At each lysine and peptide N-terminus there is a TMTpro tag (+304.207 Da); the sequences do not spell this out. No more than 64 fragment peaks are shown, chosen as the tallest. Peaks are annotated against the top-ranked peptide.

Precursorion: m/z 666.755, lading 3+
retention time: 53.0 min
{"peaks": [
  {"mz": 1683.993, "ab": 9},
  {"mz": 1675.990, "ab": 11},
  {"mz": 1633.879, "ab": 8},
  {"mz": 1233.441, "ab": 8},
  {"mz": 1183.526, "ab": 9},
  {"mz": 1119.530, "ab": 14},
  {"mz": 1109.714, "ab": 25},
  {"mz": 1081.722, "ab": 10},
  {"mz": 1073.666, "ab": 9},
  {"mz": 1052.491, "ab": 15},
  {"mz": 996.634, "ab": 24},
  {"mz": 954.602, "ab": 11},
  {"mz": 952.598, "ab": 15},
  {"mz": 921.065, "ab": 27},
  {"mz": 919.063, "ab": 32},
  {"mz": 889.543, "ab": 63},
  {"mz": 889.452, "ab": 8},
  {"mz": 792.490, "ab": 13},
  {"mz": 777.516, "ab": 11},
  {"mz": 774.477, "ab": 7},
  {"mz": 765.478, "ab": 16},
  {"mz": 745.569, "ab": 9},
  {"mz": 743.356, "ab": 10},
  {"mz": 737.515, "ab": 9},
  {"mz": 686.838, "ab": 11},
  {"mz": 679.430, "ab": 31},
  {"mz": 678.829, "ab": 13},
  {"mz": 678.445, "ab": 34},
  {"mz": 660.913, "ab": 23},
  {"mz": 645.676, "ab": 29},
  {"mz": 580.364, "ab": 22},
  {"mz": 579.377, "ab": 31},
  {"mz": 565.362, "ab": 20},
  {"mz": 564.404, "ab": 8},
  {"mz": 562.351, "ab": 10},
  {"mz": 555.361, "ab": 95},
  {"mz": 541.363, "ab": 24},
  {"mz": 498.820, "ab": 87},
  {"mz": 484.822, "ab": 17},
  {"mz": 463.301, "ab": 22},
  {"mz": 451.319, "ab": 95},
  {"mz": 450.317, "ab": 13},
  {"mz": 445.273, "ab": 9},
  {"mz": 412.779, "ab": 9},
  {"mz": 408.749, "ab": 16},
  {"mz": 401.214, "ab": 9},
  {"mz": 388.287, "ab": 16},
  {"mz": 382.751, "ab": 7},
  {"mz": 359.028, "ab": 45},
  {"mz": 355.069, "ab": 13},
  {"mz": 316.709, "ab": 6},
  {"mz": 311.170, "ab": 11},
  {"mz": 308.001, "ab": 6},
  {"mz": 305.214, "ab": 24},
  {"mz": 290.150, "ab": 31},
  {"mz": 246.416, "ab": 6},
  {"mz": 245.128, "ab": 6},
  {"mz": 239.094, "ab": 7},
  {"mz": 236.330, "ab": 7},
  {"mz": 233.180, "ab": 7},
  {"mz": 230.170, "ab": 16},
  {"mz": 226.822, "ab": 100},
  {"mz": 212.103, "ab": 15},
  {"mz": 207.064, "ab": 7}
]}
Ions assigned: y(1) +K 451.32; y(2) +Q 579.38; y(3) +V 678.45; y(4) +N 792.49; y(5) +P 889.54; y(5) 2+ 445.27; y(7) +AL 1073.67; b(1) +K 737.52; b(2) 2+ +S 412.78; b(3) 2+ +T 463.30; b(4) +A 996.63; b(4) 2+ 498.82; b(5) +L 1109.71; b(5) 2+ 555.36; b(7) 2+ +PN 660.91; b(9) 2+ +VQ 774.48; y(2)-NH3 562.35; a(5) 1081.72; PN internal 212.10; PNV internal 311.17; cleaved tag 305.21
Candidate: KSTALPNVQK
Chance of being right: 99%
Modified residues: only the fixed ones
Chemical formula: C71[13C]21H159N17[15N]6O24
Intensity explained: 47%
Backbone bonds with an ion: 9 of 9
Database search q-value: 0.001
Source protein: Large ribosomal subunit protein bL28 (rpmB, A0A1Z3NAV2)
Residues: 25-34
Protein's organism: Bdellovibrio bacteriovorus
Precursor neutral mass: 1997.243 Da

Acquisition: The digesting enzyme was trypsin. The mass spectrometer used for acquisition was Orbitrap Fusion Lumos.